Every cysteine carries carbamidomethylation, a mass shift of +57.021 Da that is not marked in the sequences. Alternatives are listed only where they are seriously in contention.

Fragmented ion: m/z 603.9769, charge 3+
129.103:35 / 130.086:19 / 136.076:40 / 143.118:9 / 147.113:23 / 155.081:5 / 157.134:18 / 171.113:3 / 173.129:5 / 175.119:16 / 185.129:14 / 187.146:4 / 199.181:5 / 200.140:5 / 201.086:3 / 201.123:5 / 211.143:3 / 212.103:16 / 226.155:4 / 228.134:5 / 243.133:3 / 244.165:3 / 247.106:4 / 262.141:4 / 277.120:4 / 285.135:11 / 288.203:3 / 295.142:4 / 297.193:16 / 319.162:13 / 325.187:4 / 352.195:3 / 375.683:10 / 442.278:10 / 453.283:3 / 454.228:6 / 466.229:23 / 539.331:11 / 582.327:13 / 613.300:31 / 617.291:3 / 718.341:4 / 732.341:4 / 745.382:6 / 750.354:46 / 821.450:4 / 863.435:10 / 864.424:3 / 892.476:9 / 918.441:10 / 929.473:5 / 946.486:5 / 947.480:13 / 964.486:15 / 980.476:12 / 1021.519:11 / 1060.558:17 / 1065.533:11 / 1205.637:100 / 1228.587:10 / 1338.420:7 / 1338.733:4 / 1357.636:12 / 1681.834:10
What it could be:
  KPGGIEYTTIHFFGDK - 99%
PTMs: none | Formula: C85H124N20O24 | Theoretical neutral mass: 1808.9097 Da | Precursor mass error: -0.5 ppm | Bonds covered: 13 of 15 | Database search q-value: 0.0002 | Precursor neutral mass: 1808.909 Da
Labelled peaks: 129.103 [y1-H2O], 130.086 [y1-NH3], 136.076 [immonium Y], 143.118 [GI-CO internal], 147.113 [y1], 155.081 [PG internal], 171.113 [GI internal], 212.103 [PGG internal], 226.155 [b2], 228.134 [GGI internal], 243.133 [IE internal], 262.141 [y2], 285.135 [HF internal], 295.142 [FF internal], 319.162 [y3], 325.187 [PGGI internal], 352.195 [TIH internal], 375.683 [y6++], 453.283 [b5], 454.228 [PGGIE internal], 466.229 [y4], 582.327 [b6], 613.300 [y5], 617.291 [PGGIEY internal], 732.341 [y6-H2O], 745.382 [b7], 750.354 [y6], 863.435 [y7], 929.473 [b9-H2O], 946.486 [y8-H2O], 947.480 [b9], 964.486 [y8], 1060.558 [b10], 1065.533 [y9], 1228.587 [y10], 1357.636 [y11], 1681.834 [y15]

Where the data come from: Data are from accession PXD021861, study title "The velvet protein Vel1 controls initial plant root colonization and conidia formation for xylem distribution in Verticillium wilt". Sample origin: Verticillium dahliae JR2. Sample details: strain: JR2; material: mycelium; medium: potato dextrose medium; time: 72 h growth; extract: GFP-Trap affinity pull-down. For digestion, trypsin was used. Spectrometer: Q Exactive HF. Where isotope peaks gave a fragment's charge, it was converted to its singly charged m/z.